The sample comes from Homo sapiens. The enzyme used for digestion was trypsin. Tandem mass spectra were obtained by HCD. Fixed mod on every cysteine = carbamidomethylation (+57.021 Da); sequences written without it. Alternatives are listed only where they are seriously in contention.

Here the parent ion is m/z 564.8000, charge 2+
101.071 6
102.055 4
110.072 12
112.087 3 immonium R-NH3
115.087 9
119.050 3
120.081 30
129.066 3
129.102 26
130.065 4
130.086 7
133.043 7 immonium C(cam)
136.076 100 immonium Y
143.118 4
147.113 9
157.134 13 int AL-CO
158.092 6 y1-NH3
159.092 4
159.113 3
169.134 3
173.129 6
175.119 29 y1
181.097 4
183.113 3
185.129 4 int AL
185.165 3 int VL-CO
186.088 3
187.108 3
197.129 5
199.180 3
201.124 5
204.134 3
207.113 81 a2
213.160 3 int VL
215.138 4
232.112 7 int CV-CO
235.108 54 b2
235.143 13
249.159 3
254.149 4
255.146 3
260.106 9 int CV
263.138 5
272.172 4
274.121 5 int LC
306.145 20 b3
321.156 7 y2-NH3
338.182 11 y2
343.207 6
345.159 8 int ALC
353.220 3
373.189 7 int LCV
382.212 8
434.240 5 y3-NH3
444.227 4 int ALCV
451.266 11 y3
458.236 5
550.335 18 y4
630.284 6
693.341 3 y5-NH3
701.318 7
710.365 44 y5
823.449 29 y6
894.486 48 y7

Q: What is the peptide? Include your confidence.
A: AYALCVLYR (near certain, 99%)